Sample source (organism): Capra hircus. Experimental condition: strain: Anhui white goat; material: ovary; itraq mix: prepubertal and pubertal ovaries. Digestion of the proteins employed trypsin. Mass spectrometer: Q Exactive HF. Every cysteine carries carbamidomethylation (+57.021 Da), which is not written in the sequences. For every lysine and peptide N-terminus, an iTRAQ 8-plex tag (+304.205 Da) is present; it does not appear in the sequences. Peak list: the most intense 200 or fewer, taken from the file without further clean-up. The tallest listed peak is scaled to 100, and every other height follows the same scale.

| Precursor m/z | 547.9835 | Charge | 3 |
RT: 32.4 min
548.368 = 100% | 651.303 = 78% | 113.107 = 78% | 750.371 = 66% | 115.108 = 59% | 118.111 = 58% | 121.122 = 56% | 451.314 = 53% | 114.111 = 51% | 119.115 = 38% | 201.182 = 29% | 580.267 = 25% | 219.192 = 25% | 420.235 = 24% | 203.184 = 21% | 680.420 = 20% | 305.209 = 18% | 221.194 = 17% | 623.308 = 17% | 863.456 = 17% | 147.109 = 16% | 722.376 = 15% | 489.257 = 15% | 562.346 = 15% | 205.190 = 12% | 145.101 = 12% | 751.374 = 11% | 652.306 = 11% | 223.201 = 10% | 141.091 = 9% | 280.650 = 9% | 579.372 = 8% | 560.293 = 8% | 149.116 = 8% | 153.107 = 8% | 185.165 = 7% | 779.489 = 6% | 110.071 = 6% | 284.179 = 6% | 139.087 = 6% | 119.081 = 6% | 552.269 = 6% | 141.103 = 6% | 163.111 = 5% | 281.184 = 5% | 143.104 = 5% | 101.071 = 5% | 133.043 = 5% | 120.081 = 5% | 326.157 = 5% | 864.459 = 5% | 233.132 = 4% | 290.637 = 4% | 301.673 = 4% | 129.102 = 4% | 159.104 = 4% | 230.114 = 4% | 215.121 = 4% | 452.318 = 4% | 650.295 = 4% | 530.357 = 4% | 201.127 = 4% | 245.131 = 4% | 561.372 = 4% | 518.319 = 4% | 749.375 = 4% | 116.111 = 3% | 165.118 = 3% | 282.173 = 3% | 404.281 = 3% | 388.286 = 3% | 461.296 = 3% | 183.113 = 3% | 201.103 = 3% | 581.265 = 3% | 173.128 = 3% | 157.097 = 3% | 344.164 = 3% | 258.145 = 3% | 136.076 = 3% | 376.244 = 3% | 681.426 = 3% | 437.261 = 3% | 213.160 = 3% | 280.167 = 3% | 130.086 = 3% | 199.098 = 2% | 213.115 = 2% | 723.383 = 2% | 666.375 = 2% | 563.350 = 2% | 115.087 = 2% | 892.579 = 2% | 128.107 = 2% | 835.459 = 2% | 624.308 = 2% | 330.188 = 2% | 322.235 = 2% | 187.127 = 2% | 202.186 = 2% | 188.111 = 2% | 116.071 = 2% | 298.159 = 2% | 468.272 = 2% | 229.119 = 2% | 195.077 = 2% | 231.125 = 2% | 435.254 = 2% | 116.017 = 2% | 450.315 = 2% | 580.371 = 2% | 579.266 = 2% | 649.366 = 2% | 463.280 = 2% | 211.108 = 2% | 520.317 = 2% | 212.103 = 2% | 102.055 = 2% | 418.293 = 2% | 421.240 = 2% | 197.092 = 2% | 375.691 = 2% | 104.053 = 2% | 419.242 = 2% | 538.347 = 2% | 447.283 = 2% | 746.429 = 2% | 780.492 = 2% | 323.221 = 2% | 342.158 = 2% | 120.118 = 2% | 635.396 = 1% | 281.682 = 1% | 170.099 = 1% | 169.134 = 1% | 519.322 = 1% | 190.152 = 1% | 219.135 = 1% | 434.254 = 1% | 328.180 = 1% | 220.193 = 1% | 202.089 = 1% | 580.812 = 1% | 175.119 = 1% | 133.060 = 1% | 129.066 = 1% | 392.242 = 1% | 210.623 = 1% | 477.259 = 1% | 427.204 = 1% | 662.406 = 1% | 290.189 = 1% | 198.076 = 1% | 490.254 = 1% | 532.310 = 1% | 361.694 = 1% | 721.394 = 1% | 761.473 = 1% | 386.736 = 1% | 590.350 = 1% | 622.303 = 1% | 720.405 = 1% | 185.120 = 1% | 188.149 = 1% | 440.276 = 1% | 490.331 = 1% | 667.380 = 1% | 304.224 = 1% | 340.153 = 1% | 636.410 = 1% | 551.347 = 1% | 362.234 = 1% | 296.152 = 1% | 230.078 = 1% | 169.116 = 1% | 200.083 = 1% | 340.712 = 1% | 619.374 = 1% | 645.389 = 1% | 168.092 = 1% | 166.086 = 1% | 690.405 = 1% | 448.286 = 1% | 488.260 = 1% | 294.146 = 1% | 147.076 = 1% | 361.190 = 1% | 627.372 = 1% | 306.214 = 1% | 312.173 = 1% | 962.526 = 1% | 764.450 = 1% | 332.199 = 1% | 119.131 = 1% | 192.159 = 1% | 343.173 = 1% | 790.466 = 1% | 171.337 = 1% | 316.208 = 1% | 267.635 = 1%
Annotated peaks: y1 at 451.314, y2 at 579.372, y2²⁺ at 290.189, y3 at 680.420, y3²⁺ at 340.712, y4 at 779.489, y5 at 892.579, b1 at 420.235, b2 at 580.267, b3 at 651.303, b4 at 750.371, b5 at 863.456, b6 at 962.526, y2-NH3 at 562.346, y3-H2O at 662.406, y3-NH3²⁺ at 332.199, y4-H2O at 761.473, a1 at 392.242, a2 at 552.269, a3 at 623.308, a4 at 722.376, a5 at 835.459, int(VI-CO) at 185.165, int(TQ-H2O) at 212.103, int(VI) at 213.160, int(TQ) at 230.114, imm. Q at 101.071, imm. C(cam) at 133.043, tag ion at 305.209, tag reporter at 113.107, tag reporter at 114.111, tag reporter at 115.108, tag reporter at 116.111, tag reporter at 118.111, tag reporter at 119.115, tag reporter at 120.118, tag reporter at 121.122, tag ion M+1 at 306.214, b1 M+1 at 421.240, y1 M+1 at 452.318, y2-NH3 M+1 at 563.350, y2 M+1 at 580.371, b2 M+1 at 581.265, a3 M+1 at 624.308, b3 M+1 at 652.306, y3 M+1 at 681.426, a4 M+1 at 723.383, b4 M+1 at 751.374, y4 M+1 at 780.492, b5 M+1 at 864.459
Possible peptides: {"DCAVIVTQK": 0.99}
Chemical formula: C57[13C]14H124N18[15N]2O21S | Calculated mass: 1640.9381 Da | Share of listed intensity explained: 58% | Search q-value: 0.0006 | Measured neutral mass: 1640.929 Da | Order not fixed by the main ion series: none